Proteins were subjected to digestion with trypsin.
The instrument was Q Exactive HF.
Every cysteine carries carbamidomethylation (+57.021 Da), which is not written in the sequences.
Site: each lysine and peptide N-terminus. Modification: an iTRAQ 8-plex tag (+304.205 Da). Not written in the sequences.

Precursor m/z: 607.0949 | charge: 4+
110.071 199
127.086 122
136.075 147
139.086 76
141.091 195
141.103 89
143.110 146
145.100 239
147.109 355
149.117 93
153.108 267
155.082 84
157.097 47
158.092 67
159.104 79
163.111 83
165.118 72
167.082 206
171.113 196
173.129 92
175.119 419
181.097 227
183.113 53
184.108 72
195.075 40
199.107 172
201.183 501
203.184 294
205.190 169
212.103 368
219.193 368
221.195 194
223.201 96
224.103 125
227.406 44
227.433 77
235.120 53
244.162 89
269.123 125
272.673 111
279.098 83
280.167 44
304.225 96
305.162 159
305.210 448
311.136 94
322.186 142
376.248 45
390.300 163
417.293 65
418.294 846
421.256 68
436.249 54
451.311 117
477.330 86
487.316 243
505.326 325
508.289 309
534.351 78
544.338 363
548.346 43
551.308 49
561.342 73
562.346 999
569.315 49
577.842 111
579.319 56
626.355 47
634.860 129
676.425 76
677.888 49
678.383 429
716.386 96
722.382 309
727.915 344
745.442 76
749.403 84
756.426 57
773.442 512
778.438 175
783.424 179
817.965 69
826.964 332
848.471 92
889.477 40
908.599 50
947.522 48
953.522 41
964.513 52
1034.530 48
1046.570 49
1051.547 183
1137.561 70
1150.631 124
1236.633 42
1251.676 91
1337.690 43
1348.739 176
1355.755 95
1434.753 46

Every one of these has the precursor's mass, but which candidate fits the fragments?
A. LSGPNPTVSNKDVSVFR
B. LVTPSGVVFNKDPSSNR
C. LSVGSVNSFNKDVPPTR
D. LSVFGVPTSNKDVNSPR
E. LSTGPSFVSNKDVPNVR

LSGPNPTVSNKDVSVFR, candidate A.

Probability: 99%
Annotated peaks: 175.119 (y1), 322.186 (y2), 421.256 (y3), 508.289 (y4), 722.382 (y6), 577.842 (y7^2), 634.860 (y8^2), 1355.755 (y9), 678.383 (y9^2), 727.915 (y10^2), 778.438 (y11^2), 826.964 (y12^2), 418.294 (b1), 505.326 (b2), 562.346 (b3), 773.442 (b5), 158.092 (y1-NH3), 305.162 (y2-NH3), 626.355 (y8-NH3^2), 817.965 (y12-H2O^2), 487.316 (b2-H2O), 544.338 (b3-H2O), 756.426 (b5-NH3), 953.522 (b7-H2O), 390.300 (a1), 477.330 (a2), 534.351 (a3), 127.086 (internal GP-CO), 155.082 (internal GP), 171.113 (internal PT-CO), 181.097 (internal PT-H2O), 184.108 (internal PN-CO), 199.107 (internal PT), 212.103 (internal PN), 269.123 (internal GPN), 749.403 (internal SNKD), 305.210 (tag ion)